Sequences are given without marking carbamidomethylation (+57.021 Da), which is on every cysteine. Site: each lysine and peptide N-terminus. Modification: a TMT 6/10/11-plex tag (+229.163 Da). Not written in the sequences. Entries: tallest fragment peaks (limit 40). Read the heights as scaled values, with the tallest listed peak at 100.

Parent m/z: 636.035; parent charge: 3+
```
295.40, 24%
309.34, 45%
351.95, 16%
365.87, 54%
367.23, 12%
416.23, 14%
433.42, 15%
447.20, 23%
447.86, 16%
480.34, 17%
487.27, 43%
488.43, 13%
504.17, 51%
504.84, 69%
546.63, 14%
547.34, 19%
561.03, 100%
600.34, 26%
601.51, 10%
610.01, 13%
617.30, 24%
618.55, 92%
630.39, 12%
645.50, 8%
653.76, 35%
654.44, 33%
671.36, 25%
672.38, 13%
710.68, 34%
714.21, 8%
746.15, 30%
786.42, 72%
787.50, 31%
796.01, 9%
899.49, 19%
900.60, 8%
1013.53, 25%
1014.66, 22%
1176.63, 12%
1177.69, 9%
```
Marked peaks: y4 = 416.23 | y5 +A = 487.27 | y6 +I = 600.34 | y7 +A = 671.36 | y8 +D = 786.42 | y9 +I = 899.49 | y10 +N = 1013.53 | y11 +Y = 1176.63 | y13²⁺ +HL = 714.21 | b1 +H = 367.23 | b2 +I = 480.34 | b3 +H = 617.30 | b3²⁺ = 309.34 | b4²⁺ +L = 365.87 | b5²⁺ +Y = 447.20 | b6²⁺ +N = 504.17 | b7²⁺ +I = 561.03 | b8²⁺ +D = 618.55 | b9²⁺ +A = 653.76 | b10²⁺ +I = 710.68 | b11²⁺ +A = 746.15 | p-H2O³⁺ = 630.39 | y5 13C = 488.43 | y6 13C = 601.51 | y7 13C = 672.38 | y8 13C = 787.50 | y9 13C = 900.60 | y11 13C = 1177.69
Interpretation: HIHLYNIDAIAVAAR (99%)
Calculated mass: 1905.0788 Da | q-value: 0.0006 | Precursor neutral mass: 1905.083 Da | Order not fixed by the main ion series: V12-R15

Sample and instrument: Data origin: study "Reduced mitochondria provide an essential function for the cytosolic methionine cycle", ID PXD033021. Sample species: Paratrimastix pyriformis. Sample conditions: material: cells; tmt channels: differential centrifugation subcellular fractions (LOPIT). Enzymatic digestion was performed using trypsin. Mass spectrometer: Orbitrap Fusion. Fragmentation method: CID. The fragment scans are low resolution (about ±0.5 m/z).